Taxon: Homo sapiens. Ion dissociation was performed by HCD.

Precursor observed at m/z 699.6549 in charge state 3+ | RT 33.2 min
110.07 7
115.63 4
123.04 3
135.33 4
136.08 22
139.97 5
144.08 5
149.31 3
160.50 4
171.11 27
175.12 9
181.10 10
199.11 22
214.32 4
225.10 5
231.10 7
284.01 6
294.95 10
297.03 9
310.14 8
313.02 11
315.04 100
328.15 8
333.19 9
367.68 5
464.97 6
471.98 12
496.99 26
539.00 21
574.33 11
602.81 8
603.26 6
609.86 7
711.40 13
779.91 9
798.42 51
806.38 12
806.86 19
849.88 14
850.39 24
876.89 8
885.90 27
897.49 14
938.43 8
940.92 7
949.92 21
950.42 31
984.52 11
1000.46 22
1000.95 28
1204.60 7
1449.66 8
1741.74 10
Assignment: PTEASYEDGYSVSHQISAR
Match probability: 0.99
Alternatives: none
PTMs: none | Chemical formula: C89H133N25O34 | Theoretical neutral mass: 2095.9447 Da | Precursor mass error: -0.9 ppm | Matched intensity: 52% | Backbone bonds with an ion: 13 of 18 | Organism: Homo sapiens | Residues whose order the peaks leave open: Y6-D8, G9-Y10, Q15-I16, S17-A18
Marked peaks: imm H at 110.07, imm Y at 136.08, a2 at 171.11, y1 at 175.12, b2-H2O at 181.10, b2 at 199.11, int. SH at 225.10, int. TE at 231.10, b3-H2O at 310.14, b3 at 328.15, y3 at 333.19, y5 at 574.33, y11++ at 602.81, y6 at 711.40, y7 at 798.42, y14++ at 806.38, y15++ at 849.88, y15++ iso1 at 850.39, y16-NH3++ at 876.89, y8 at 897.49, y17-H2O++ at 940.92, y17++ at 949.92, y17++ iso1 at 950.42, y9 at 984.52, y18++ at 1000.46, y11 at 1204.60